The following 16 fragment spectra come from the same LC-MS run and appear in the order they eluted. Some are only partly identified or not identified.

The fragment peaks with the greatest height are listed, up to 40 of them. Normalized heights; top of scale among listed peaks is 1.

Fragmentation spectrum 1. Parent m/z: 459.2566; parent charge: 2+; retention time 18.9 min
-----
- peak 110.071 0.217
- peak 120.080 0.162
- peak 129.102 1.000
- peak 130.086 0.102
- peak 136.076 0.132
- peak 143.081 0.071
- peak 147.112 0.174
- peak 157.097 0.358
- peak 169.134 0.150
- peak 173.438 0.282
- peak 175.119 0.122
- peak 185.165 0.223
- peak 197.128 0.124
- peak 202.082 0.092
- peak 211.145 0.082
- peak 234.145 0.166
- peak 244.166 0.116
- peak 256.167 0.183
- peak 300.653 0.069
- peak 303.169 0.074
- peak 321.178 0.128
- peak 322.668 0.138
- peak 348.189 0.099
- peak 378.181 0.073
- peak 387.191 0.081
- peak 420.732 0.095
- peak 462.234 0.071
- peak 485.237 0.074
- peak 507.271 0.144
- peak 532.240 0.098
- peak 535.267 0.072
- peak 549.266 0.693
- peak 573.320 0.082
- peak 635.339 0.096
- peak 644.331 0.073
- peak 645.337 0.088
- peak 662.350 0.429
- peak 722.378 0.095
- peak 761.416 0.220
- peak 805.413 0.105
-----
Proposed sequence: GVVLSNNSK
Reliability: 99%
Monoisotopic mass: 916.4978 Da; Source protein: Fusobacterium outer membrane protein family (HMPREF0397_1154, D5RD69); Measured neutral mass: 916.499 Da; Stretches of unproven order: G1-V2
Identified fragments: 129.10 a2, 130.09 y1-NH3, 147.11 y1, 157.10 b2, 202.08 int(SN), 234.15 y2, 256.17 b3, 322.67 y6-H2O++, 348.19 y3, 462.23 y4, 532.24 y5-NH3, 549.27 y5, 644.33 y6-H2O, 662.35 y6, 761.42 y7

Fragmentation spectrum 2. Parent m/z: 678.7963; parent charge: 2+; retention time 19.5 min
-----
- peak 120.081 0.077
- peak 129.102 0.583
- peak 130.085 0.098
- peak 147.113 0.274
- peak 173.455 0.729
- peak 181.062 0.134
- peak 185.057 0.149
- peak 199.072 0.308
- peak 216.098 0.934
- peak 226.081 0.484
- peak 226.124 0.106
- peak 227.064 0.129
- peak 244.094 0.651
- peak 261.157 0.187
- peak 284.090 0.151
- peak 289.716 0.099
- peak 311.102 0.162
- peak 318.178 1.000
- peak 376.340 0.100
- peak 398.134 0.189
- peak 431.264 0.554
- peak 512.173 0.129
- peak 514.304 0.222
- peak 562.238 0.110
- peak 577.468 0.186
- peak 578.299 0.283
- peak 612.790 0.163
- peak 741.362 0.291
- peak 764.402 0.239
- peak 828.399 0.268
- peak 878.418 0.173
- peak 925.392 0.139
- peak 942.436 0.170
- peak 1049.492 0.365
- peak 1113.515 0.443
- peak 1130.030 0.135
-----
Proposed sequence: NEGNNSYM(ox)IGNK
Reliability: 99%
Monoisotopic mass: 1355.5776 Da; Source protein: Hep/Hag repeat protein (HMPREF0397_0351, D5RAW6); Measured neutral mass: 1355.578 Da; Stretches of unproven order: N1-E2, G3-N4
Identified fragments: 129.10 y1-H2O, 130.09 y1-NH3, 147.11 y1, 216.10 a2, 226.08 b2-H2O, 227.06 b2-NH3, 244.09 b2, 261.16 y2, 284.09 b3-NH3, 318.18 y3, 398.13 b4-NH3, 431.26 y4, 512.17 b5-NH3, 514.30 y5-CH4SO, 578.30 y5, 741.36 y6, 764.40 y7-CH4SO, 828.40 y7, 942.44 y8, 1113.52 y10

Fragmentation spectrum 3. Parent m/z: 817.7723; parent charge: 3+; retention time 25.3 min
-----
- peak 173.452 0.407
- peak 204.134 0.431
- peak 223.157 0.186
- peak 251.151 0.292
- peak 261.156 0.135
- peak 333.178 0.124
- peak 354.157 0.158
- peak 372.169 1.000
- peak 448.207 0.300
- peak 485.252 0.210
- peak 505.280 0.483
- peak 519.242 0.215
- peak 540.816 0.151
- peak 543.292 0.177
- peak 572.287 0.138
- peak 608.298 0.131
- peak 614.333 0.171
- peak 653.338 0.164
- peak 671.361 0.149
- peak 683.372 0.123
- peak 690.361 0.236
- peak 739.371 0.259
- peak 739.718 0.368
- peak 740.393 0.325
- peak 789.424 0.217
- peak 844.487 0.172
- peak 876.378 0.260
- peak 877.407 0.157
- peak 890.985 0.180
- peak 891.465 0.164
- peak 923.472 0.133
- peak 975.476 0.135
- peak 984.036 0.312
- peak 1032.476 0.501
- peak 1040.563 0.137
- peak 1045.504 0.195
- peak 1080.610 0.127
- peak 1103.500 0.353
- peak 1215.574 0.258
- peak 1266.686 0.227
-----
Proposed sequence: YAHLSVISTNVGEHVNKGDLIGK
Reliability: 90%
Monoisotopic mass: 2450.2918 Da; Source protein: Peptidase, M23 family (HMPREF0397_0565, D5RBI0); Measured neutral mass: 2450.295 Da; Stretches of unproven order: Y1-H3, I7-T9, G12-E13, H14-V15, N16-I21, G22-K23
Identified fragments: 204.13 y2, 223.16 int(HL-CO), 251.15 int(HL), 354.16 b3-H2O, 372.17 b3, 485.25 b4, 540.82 y10++, 572.29 b5, 653.34 b6-H2O, 671.36 b6, 683.37 y13++, 740.39 y14++, 844.49 y8, 890.99 y17++, 984.04 y19++, 1040.56 y20++, 1080.61 y10, 1266.69 y12

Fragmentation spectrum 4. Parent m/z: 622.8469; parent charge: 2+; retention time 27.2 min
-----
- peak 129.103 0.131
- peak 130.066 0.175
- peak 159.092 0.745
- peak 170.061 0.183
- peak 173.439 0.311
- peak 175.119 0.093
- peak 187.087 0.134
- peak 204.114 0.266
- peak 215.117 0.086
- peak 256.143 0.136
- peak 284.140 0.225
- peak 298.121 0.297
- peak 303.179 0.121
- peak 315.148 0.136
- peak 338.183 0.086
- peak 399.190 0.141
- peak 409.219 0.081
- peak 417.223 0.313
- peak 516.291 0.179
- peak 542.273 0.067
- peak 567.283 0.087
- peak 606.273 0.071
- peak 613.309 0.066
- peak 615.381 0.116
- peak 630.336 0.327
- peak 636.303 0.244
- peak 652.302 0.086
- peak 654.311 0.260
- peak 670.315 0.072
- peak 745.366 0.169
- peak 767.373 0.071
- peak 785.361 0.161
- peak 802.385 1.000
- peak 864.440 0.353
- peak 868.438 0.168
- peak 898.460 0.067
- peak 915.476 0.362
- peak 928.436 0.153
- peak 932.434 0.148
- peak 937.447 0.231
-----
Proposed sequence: ISENSVINLAGK
Reliability: 60%
Measured neutral mass: 1243.679 Da
Identified fragments: 129.10 y1-H2O, 615.38 y6

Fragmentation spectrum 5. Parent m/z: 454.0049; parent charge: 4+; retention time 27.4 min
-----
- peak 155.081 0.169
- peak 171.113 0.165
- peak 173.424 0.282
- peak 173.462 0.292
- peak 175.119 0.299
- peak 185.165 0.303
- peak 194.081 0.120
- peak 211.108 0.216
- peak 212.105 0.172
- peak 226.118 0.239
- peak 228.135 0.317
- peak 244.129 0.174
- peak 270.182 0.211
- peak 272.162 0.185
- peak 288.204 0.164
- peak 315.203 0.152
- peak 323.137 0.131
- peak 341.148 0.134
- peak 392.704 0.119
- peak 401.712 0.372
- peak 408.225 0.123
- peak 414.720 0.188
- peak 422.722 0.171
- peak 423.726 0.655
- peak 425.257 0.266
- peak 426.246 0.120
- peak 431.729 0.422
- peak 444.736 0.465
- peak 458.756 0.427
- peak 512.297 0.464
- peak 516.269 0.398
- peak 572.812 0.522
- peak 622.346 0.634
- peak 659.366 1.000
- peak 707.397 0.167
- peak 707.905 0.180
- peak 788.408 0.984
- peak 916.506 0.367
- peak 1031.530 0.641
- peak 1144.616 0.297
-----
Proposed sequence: VQATGIVLDKEFSHLR
Reliability: 99%
Monoisotopic mass: 1811.9894 Da; Source protein: Outer membrane autotransporter barrel domain protein (HMPREF0397_0489, D5RBA4); Measured neutral mass: 1811.990 Da; Stretches of unproven order: V1-Q2, A3-T4, G5-I6, S13-H14
Identified fragments: 171.11 int(GI), 175.12 y1, 211.11 b2-NH3, 228.14 b2, 244.13 int(DK), 270.18 int(GIV), 272.16 int(TGI), 288.20 y2, 458.76 y7++, 512.30 y4, 516.27 y8++, 572.81 y9++, 622.35 y10++, 659.37 y5, 707.40 y12++, 707.91 y12++ isotope, 788.41 y6, 916.51 y7, 1031.53 y8, 1144.62 y9

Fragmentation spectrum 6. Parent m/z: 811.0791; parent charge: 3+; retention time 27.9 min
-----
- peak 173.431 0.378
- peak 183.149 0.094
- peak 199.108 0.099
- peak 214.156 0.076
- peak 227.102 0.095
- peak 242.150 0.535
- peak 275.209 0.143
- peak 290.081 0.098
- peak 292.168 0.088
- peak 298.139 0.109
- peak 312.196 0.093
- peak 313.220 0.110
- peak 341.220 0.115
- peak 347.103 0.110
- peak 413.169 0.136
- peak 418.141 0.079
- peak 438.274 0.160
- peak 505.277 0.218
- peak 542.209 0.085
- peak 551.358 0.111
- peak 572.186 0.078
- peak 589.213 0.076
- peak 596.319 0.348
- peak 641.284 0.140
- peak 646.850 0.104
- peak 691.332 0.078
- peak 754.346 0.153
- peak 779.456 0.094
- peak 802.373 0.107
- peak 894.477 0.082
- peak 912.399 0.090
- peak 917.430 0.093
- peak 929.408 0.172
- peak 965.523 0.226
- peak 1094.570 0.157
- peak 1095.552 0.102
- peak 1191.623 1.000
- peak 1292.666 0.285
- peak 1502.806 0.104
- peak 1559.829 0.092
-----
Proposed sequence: AGIVC(cam)EGANGPITPEADEVLYKK
Reliability: 99%
Monoisotopic mass: 2430.2101 Da; Source protein: Glutamate dehydrogenase (gluD, D5RE87); Measured neutral mass: 2430.215 Da; Stretches of unproven order: A1-I3, C5-N9, P11-I12, E18-V19
Identified fragments: 199.11 int(TP), 214.16 a3, 227.10 int(PE), 242.15 b3, 275.21 y2, 290.08 int(C(cam)E), 298.14 int(PEA), 313.22 a4, 341.22 b4, 347.10 int(C(cam)EG), 413.17 int(PEAD), 418.14 int(C(cam)EGA), 438.27 y3, 542.21 int(PEADE), 551.36 y4, 596.32 y10++, 646.85 y11++, 779.46 y6, 894.48 y7, 912.40 b10-NH3, 929.41 b10, 965.52 y8, 1094.57 y9, 1095.55 y20++, 1191.62 y10, 1292.67 y11, 1502.81 y13, 1559.83 y14

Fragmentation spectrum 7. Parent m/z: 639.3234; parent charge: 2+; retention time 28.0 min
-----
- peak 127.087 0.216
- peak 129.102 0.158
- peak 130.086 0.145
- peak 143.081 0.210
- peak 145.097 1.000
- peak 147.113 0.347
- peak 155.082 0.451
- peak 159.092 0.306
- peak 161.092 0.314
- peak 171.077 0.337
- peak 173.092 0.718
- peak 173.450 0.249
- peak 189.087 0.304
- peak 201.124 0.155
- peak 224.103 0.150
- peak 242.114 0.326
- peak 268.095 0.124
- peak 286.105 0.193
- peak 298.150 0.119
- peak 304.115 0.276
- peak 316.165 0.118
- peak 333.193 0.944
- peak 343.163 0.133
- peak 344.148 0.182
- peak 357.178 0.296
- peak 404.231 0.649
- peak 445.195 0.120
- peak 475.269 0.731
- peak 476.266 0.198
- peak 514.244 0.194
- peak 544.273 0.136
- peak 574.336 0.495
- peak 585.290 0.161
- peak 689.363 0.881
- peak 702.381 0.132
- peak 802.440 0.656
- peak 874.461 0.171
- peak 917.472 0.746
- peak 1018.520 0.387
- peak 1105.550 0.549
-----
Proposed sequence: ATSTDIDVAAWK
Reliability: 99%
Monoisotopic mass: 1276.6299 Da; Source protein: Hep/Hag repeat protein (HMPREF0397_0591, D5RBK6); Measured neutral mass: 1276.632 Da; Stretches of unproven order: A1-T2
Identified fragments: 129.10 y1-H2O, 130.09 y1-NH3, 143.08 int(AA), 145.10 a2, 147.11 y1, 155.08 b2-H2O, 159.09 immonium W, 161.09 int(TS-CO), 171.08 int(TS-H2O), 173.09 b2, 189.09 int(TS), 242.11 b3-H2O, 286.11 int(STD-H2O), 304.12 int(STD), 316.17 y2-NH3, 333.19 y2, 343.16 b4-H2O, 344.15 int(DID), 357.18 int(DVAA), 404.23 y3, 445.20 int(TDID), 475.27 y4, 544.27 y10-H2O++, 574.34 y5, 689.36 y6, 802.44 y7, 917.47 y8, 1018.52 y9, 1105.55 y10

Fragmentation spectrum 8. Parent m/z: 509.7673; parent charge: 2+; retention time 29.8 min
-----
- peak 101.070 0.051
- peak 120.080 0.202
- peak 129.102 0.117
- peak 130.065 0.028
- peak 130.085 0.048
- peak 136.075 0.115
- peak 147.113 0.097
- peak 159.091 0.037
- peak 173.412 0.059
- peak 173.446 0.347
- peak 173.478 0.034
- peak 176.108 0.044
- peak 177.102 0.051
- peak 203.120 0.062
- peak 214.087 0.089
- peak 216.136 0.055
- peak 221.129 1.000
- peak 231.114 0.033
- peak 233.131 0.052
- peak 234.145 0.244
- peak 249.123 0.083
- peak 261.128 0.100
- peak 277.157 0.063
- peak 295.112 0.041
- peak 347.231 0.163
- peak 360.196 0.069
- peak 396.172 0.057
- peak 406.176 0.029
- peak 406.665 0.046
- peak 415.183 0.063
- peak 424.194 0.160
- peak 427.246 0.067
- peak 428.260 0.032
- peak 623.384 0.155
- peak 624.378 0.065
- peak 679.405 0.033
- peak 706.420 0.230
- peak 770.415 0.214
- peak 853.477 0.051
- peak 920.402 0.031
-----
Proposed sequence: TFM(ox)LYLSK
Reliability: 99%
Monoisotopic mass: 1017.5205 Da; Source protein: Fusobacterium outer membrane protein family (HMPREF0397_1154, D5RD69); Measured neutral mass: 1017.520 Da; Stretches of unproven order: T1-F2, L4-Y5
Identified fragments: 120.08 immonium F, 129.10 y1-H2O, 130.09 y1-NH3, 136.08 immonium Y, 147.11 y1, 216.14 y2-H2O, 221.13 a2, 231.11 b2-H2O, 233.13 int(M(ox)L-CO), 234.15 y2, 249.12 b2, 261.13 int(M(ox)L), 277.16 int(LY), 295.11 int(FM(ox)), 347.23 y3, 424.19 int(M(ox)LY), 623.38 y5, 706.42 y6-CH4SO, 770.42 y6

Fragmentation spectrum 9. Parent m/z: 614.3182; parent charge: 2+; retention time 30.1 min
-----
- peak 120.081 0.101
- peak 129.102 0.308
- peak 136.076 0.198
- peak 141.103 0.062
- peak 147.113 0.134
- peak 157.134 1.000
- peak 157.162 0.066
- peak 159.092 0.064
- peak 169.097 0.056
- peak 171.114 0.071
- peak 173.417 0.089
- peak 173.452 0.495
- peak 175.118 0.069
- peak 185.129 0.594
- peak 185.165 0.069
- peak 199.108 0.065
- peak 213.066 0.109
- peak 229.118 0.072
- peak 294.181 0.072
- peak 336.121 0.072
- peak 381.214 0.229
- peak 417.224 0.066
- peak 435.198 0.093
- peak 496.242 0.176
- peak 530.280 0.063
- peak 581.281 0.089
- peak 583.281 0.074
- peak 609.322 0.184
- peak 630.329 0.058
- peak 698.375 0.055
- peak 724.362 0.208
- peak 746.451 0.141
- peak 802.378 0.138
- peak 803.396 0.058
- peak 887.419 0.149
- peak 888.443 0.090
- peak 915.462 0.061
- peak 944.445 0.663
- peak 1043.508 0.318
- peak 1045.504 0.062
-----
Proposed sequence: AIVGYDIDSFK
Reliability: 99%
Monoisotopic mass: 1226.6183 Da; Source protein: Peptidase S8/S53 domain-containing protein (HMPREF0397_0469, D5RB84); Measured neutral mass: 1226.622 Da; Stretches of unproven order: A1-I2
Identified fragments: 120.08 immonium F, 129.10 y1-H2O, 136.08 immonium Y, 147.11 y1, 157.13 a2, 185.13 b2, 229.12 int(DI), 294.18 y2, 336.12 int(GYD), 381.21 y3, 496.24 y4, 609.32 y5, 724.36 y6, 887.42 y7, 944.45 y8, 1043.51 y9

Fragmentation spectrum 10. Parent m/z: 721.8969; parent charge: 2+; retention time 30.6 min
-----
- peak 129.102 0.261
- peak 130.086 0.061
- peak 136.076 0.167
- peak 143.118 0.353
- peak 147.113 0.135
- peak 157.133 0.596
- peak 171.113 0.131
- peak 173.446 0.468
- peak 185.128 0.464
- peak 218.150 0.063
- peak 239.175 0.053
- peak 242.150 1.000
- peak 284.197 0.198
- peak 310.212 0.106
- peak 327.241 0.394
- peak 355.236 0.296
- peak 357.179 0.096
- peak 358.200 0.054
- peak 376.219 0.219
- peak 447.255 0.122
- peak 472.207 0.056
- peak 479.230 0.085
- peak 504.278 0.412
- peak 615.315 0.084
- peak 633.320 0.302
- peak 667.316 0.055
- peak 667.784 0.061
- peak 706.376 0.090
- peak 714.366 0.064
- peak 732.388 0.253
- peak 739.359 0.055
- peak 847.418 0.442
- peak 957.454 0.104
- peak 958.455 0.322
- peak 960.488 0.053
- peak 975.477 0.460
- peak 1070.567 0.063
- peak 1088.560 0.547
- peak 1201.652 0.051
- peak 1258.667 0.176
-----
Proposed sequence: AIGILQDVEGAGTAK
Reliability: 99%
Monoisotopic mass: 1441.7777 Da; Source protein: Outer membrane autotransporter barrel domain protein (HMPREF0397_1639, D5REK4); Measured neutral mass: 1441.779 Da; Stretches of unproven order: A1-I2, G12-T13
Identified fragments: 129.10 y1-H2O, 130.09 y1-NH3, 143.12 int(IG-CO), 147.11 y1, 157.13 a2, 171.11 int(IG), 185.13 b2, 218.15 y2, 242.15 b3, 284.20 int(IGI), 327.24 a4, 355.24 b4, 357.18 int(LQD), 376.22 y4, 447.26 y5, 472.21 int(QDVE), 504.28 y6, 615.32 y7-H2O, 633.32 y7, 732.39 y8, 847.42 y9, 958.46 y10-NH3, 975.48 y10, 1088.56 y11, 1201.65 y12, 1258.67 y13

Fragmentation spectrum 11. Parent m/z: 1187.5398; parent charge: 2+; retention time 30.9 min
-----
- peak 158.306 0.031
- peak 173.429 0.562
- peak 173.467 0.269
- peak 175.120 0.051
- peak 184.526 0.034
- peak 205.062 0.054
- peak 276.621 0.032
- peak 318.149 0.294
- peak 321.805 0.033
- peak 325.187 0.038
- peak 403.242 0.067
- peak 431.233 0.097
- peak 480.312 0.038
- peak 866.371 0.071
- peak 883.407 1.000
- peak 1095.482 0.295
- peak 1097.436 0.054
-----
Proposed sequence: IGM(ox)ILTQEFDDPDPGNNYYR
Reliability: 90%
Monoisotopic mass: 2373.0583 Da; Source protein: Autotransporter beta-domain protein (HMPREF0397_1283, D5RDJ8); Measured neutral mass: 2373.065 Da; Stretches of unproven order: I1-M3, L5-D11, P12-D13, P14-Y19
Identified fragments: 175.12 y1, 318.15 b3, 431.23 b4, 883.41 y7, 1095.48 y9

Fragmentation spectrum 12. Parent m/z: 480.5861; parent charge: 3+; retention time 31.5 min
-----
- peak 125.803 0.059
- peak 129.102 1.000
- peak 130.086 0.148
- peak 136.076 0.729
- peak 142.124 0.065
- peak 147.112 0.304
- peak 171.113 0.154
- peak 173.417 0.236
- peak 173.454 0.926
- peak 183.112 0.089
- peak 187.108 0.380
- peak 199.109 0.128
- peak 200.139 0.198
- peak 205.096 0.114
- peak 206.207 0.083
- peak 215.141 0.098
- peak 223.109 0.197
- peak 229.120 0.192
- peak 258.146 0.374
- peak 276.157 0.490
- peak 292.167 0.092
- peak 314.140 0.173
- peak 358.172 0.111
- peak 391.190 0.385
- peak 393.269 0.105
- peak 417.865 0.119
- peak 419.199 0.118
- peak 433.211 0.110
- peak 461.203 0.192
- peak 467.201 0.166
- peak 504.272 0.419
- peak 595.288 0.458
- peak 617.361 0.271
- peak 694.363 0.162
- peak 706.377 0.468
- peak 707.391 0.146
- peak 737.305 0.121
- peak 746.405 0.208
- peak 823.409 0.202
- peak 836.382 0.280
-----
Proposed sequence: KFGFDVEILDEK
Reliability: 99%
Monoisotopic mass: 1438.7344 Da; Source protein: Probable cytosol aminopeptidase (pepA, Q8RHT8); Measured neutral mass: 1438.736 Da; Stretches of unproven order: K1-D5
Identified fragments: 129.10 y1-H2O, 130.09 y1-NH3, 147.11 y1, 258.15 y2-H2O, 276.16 y2, 391.19 y3, 419.20 int(GFDV), 467.20 int(FGFD), 504.27 y4, 595.29 b5, 617.36 y5, 694.36 b6, 746.41 y6, 823.41 b7

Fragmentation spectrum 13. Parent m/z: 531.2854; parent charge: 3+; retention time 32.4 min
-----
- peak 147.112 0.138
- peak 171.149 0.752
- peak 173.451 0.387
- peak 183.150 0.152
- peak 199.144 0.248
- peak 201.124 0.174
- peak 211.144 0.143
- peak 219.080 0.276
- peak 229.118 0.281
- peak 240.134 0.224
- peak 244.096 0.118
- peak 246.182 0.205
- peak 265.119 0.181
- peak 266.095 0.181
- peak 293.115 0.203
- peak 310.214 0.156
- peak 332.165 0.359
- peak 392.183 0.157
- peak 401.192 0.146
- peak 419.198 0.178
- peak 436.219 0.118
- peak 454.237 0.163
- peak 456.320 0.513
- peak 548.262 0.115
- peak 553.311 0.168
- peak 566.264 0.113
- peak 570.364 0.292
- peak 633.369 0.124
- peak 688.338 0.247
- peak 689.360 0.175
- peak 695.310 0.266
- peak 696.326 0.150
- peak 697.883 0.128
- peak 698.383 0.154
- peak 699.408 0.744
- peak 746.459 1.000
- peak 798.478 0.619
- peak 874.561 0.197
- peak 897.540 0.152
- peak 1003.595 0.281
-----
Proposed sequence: M(ox)ALSFEVVENPIVK
Reliability: 99%
Monoisotopic mass: 1590.8327 Da; Source protein: Outer membrane protein, OMP85 family (HMPREF0397_1768, D5REY3); Measured neutral mass: 1590.834 Da; Stretches of unproven order: M1-A2, P11-I12
Identified fragments: 147.11 y1, 219.08 b2, 246.18 y2, 310.21 int(PIV), 332.17 b3, 401.19 b4-H2O, 419.20 b4, 456.32 y4, 548.26 b5-H2O, 566.26 b5, 570.36 y5, 695.31 b6, 699.41 y6, 798.48 y7, 897.54 y8

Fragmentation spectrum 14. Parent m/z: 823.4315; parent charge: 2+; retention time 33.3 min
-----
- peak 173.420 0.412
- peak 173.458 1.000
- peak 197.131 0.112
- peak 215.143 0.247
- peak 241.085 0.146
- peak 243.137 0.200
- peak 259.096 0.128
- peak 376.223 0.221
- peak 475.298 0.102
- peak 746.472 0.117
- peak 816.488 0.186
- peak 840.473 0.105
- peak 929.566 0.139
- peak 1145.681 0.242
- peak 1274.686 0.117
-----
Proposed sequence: ELEESELDLIVAGTK
Reliability: 90%
Monoisotopic mass: 1644.8458 Da; Source protein: Polyribonucleotide nucleotidyltransferase (pnp, Q8RIA1); Measured neutral mass: 1644.848 Da; Stretches of unproven order: E1-L2, E4-E6, D8-I10, A12-K15
Identified fragments: 215.14 a2, 243.14 b2, 376.22 y4, 475.30 y5, 816.49 y8, 929.57 y9, 1274.69 y12

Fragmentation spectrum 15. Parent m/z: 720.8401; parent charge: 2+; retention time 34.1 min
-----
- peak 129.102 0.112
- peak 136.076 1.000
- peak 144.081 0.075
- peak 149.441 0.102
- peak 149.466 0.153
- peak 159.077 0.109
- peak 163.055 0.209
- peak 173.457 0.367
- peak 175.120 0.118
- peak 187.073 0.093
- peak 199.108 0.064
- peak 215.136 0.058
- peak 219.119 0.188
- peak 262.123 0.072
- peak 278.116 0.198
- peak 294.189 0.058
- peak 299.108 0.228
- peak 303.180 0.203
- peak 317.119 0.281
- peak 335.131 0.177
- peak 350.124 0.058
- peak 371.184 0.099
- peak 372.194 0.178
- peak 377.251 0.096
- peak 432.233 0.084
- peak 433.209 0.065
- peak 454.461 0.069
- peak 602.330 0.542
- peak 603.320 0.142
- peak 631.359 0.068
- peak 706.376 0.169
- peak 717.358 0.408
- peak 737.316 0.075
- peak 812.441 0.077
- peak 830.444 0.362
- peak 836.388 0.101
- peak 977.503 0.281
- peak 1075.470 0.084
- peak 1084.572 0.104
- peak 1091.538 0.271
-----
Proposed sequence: DAYNFLDGLEQR
Reliability: 99%
Monoisotopic mass: 1439.6681 Da; Source protein: Autotransporter domain-containing protein (HMPREF0397_1414, D5RDX9); Measured neutral mass: 1439.666 Da; Stretches of unproven order: D1-A2, Y3-N4, G8-E10
Identified fragments: 136.08 immonium Y, 159.08 a2, 175.12 y1, 187.07 b2, 262.12 int(NF), 278.12 int(YN), 303.18 y2, 433.21 int(FLDG), 602.33 y5, 717.36 y6, 812.44 y7-H2O, 830.44 y7, 977.50 y8

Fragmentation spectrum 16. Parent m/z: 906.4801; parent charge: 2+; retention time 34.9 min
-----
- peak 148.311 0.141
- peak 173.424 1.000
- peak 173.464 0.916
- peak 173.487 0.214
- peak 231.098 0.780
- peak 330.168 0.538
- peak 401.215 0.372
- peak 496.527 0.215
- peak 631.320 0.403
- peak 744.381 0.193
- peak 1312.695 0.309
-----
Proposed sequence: TEVAVGALNNVIAYYSK
Reliability: 90%
Monoisotopic mass: 1810.9465 Da; Source protein: Outer membrane autotransporter barrel domain protein (HMPREF0397_1639, D5REK4); Measured neutral mass: 1810.946 Da; Stretches of unproven order: T1-E2, A4-V5, G6-V11, A13-K17
Identified fragments: 231.10 b2, 330.17 b3, 631.32 y5, 744.38 y6, 1312.70 y12

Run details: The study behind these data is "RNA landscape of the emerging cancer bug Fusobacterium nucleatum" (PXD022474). The sample was sourced from Fusobacterium nucleatum subsp. nucleatum ATCC 23726. Conditions of this sample: strain: ATCC 23726. Peptides were produced with trypsin as the protease. Instrument: Orbitrap Fusion; fragmentation: HCD.